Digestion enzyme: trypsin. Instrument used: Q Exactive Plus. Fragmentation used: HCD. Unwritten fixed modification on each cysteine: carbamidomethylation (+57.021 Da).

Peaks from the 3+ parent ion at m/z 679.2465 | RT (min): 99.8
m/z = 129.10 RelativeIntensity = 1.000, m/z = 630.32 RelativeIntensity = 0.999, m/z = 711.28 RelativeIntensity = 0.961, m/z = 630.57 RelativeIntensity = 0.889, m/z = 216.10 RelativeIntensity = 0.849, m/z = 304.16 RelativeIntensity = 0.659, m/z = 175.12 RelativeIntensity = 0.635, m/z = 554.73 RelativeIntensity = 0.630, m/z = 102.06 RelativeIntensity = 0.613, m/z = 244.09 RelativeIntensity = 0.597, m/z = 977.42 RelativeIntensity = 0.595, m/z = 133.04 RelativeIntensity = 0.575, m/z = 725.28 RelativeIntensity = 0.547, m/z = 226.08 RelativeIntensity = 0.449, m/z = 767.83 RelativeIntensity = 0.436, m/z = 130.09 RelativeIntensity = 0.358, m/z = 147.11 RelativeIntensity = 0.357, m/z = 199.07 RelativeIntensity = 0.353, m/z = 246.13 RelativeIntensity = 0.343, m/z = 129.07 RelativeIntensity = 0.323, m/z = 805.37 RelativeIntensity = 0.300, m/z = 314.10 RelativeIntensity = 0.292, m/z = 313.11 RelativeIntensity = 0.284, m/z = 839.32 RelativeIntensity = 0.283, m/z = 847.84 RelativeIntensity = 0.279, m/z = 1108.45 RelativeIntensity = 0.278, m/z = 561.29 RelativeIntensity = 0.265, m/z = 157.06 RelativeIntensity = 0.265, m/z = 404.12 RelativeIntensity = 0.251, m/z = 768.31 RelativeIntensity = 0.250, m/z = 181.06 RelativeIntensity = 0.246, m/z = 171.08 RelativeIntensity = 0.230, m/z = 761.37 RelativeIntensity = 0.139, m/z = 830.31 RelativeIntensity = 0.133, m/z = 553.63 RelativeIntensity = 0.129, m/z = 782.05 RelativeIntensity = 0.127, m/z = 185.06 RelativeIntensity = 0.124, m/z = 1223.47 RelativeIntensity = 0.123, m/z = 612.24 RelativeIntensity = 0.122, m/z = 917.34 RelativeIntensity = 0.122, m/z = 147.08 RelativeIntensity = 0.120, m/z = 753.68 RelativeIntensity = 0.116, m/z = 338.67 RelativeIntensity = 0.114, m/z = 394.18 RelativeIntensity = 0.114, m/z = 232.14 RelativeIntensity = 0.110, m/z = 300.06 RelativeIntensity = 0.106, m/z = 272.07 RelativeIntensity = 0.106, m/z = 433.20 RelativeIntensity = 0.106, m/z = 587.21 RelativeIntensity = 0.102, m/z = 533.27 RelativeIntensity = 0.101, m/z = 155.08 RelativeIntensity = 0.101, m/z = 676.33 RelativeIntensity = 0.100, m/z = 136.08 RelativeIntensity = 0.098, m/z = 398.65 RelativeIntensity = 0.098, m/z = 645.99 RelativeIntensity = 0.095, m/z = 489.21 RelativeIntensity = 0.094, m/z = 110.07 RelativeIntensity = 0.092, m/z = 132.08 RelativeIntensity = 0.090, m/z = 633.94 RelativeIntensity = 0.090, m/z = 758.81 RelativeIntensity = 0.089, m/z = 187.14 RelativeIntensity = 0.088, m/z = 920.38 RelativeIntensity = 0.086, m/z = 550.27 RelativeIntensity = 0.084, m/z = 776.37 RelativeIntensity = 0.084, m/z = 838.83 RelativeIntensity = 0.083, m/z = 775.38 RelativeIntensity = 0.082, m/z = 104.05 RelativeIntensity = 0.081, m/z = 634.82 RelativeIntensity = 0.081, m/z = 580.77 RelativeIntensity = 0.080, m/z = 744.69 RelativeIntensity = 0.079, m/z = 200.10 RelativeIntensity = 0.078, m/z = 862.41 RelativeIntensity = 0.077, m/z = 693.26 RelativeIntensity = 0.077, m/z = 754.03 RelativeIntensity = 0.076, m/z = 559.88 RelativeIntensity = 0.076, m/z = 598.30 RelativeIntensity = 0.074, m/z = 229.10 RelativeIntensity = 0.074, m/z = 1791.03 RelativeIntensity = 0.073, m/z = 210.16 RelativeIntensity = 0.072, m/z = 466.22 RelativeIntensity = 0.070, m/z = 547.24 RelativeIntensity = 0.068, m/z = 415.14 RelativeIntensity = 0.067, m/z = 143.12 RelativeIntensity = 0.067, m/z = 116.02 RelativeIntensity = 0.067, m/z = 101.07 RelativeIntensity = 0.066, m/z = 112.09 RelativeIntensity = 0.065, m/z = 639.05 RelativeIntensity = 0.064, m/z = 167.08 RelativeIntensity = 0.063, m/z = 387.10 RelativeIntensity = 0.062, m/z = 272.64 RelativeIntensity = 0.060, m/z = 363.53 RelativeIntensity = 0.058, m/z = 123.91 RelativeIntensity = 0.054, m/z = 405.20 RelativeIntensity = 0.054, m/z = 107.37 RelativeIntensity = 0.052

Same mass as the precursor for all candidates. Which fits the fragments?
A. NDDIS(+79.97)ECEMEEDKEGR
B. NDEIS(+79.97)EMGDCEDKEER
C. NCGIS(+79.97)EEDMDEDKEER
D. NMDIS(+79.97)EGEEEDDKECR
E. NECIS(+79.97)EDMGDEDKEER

Candidate E, NECIS(+79.97)EDMGDEDKEER.

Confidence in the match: secure
Peak annotations: 175.12 = y(1) +R; 304.16 = y(2) +E; 433.20 = y(3) +E; 561.29 = y(4) +K; 676.33 = y(5) +D; 338.67 = y(5)^2+; 805.37 = y(6) +E; 977.42 = y(8) +GD; 489.21 = y(8)^2+; 1108.45 = y(9) +M; 554.73 = y(9)^2+; 1223.47 = y(10) +D; 612.24 = y(10)^2+; 244.09 = b(2) +NE; 404.12 = b(3) +C; 272.64 = y(4)-17^2+; 394.18 = y(6)-18^2+; 711.28 = y(12)-98^2+; 767.83 = y(13)-98^2+; 847.84 = y(14)-98^2+; 226.08 = b(2)-18; 387.10 = b(3)-17; 216.10 = a(2); 102.06 = imm(E); 104.05 = imm(M); 112.09 = imm(R-17); 133.04 = imm(C(cam))